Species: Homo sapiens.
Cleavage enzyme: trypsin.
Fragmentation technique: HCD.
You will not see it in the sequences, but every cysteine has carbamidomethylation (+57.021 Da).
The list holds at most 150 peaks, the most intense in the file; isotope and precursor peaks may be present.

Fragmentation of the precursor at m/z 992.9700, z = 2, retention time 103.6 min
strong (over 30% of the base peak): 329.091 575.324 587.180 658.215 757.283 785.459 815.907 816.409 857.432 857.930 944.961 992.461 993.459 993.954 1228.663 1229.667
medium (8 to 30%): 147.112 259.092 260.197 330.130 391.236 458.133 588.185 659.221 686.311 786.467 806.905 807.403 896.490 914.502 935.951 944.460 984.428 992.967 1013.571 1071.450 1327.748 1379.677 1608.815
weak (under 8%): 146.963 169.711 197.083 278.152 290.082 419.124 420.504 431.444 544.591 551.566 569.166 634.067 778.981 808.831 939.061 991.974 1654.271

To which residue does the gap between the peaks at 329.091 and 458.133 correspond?
A residue mass of 129.043, that of glutamate (E), matches the observed gap of 129.042.

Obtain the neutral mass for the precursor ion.
1983.925 Da, from (m/z − 1.00728) × 2.

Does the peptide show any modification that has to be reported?
Affirmative: cyclisation to pyroglutamate on the N-terminus.

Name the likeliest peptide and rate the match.
[Gln->pyro-Glu]-QGCEEAVSQVEPLPSLMK, very strong, 99%

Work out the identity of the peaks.
b6+ (658.215) | y5+ (575.324) | y11+ (1228.663) | b5+ (587.180) | b3+ (329.091) | y7+ (785.459) | y11+ isotope (1229.667) | b7+ (757.283) | b4+ (458.133) | y7+ isotope (786.467) | y9+ (1013.571) | b5+ isotope (588.185) | int EEA (330.130) | b6+ isotope (659.221) | y8+ (914.502) | y8-H2O+ (896.490) | y1+ (147.112) | int EE (259.092) | precursor++ (992.967) | y3+ (391.236) | b10+ (1071.450) | y2+ (278.152) | int CE (290.082) | int CEE (419.124) | b5-H2O+ (569.166)

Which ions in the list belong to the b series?
b3, b4, b5, b6, b7 and b10.

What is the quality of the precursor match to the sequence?
Expected m/z 992.9714; deviation -1.4 ppm.

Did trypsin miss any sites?
No, none.

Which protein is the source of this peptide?
Germinal-center associated nuclear protein (MCM3AP, O60318), residues 272 to 289.